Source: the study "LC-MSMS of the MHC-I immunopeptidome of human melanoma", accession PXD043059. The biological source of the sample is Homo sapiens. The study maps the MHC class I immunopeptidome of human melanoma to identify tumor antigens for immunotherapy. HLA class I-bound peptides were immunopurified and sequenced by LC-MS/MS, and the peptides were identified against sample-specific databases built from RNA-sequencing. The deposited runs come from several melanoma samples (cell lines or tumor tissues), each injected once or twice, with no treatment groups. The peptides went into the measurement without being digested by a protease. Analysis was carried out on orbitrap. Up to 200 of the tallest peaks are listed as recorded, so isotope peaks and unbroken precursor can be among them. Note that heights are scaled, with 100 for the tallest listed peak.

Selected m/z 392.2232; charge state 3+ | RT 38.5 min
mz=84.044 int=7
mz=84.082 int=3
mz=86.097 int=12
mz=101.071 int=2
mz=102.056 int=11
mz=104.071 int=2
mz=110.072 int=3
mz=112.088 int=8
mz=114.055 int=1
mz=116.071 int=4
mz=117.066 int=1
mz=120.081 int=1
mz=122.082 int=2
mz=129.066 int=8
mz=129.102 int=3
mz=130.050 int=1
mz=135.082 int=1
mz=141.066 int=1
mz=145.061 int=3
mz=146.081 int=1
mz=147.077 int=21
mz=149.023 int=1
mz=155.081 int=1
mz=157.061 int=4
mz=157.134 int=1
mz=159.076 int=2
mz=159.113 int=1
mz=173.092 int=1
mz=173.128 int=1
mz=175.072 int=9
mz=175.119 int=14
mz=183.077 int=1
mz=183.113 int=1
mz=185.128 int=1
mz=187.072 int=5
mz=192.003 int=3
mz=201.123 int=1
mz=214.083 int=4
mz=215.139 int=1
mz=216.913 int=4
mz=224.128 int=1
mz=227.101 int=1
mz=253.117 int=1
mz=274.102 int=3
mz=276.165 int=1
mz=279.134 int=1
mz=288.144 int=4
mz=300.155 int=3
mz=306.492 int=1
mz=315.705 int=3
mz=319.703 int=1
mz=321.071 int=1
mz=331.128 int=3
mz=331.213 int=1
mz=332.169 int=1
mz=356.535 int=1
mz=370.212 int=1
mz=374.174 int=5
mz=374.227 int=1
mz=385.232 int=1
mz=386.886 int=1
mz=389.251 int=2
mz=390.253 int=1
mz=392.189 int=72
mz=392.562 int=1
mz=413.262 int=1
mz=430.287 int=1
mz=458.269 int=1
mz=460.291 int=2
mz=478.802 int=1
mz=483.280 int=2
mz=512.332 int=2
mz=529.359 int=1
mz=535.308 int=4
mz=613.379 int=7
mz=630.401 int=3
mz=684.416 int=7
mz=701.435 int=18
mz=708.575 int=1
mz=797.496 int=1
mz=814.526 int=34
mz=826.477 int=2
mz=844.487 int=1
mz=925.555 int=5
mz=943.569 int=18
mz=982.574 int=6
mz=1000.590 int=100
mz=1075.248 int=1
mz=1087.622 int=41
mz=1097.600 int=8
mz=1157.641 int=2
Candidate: SSGELATVVRR (confident, 99%)
Elemental formula: C48H87N17O17; Error: +1.0 ppm; Matched intensity: 69%; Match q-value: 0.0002; Protein match: Semaphorin-4C (SEMA4C, Q9C0C4); Protein positions: 34-44; Taxon: Homo sapiens; Observed mass: 1173.648 Da; Stretches of unproven order: V9-R10
Fragment ions: imm(E-H2O) (84.044); imm(L/I) (86.097); imm(E) (102.056); imm(R-NH3) (112.088); internal SG-CO (117.066); internal SG (145.061); a2 (147.077); internal AT-H2O (155.081); b2-H2O (157.061); internal LA-CO (157.134); internal GE-CO (159.076); internal AT (173.092); internal TV-CO (173.128); b2 (175.072); y1 (175.119); internal TV-H2O (183.113); internal LA (185.128); internal GE (187.072); internal TV (201.123); b3-H2O (214.083); internal SGE (274.102); internal GEL (300.155); y5²⁺ (315.705); y3-NH3 (413.262); y3 (430.287); y4-NH3 (512.332); y4 (529.359); y10-H2O²⁺ (535.308); y5-NH3 (613.379); y5 (630.401); y6-NH3 (684.416); y6 (701.435); y7-NH3 (797.496); y7 (814.526); y8-H2O (925.555); y8 (943.569); y9-H2O (982.574); y9 (1000.590); y10 (1087.622)